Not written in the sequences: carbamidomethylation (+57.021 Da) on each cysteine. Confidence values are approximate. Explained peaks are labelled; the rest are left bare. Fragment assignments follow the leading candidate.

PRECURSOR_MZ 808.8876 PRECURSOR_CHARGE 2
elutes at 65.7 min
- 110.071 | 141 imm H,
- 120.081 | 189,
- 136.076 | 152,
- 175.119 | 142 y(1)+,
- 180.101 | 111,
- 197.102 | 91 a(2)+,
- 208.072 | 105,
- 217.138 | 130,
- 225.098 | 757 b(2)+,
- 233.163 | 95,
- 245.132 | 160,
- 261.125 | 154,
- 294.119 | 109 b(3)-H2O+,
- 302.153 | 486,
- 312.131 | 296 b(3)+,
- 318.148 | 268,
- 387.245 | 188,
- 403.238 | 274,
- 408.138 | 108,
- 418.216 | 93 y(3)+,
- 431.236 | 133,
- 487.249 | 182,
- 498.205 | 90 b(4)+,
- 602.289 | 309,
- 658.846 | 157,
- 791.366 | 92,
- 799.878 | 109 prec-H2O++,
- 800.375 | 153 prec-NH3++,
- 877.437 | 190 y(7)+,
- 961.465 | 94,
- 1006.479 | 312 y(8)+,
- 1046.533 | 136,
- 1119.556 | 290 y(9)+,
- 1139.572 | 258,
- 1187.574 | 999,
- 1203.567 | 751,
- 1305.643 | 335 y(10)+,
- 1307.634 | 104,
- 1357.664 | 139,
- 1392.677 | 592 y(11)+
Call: SHSWLESCIVGWR (prob. 99%)
Mods: only the fixed ones
Chemical formula: C72H105N21O20S
Mass error: +2.5 ppm
Bonds covered: 7 of 12
Protein's organism: Mus musculus
Measured neutral mass: 1615.761 Da

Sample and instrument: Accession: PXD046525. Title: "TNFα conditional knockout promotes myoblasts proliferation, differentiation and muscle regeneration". The analysed material came from Mus musculus. Digestion: trypsin. Spectra from Orbitrap Exploris 480, fragmentation method HCD.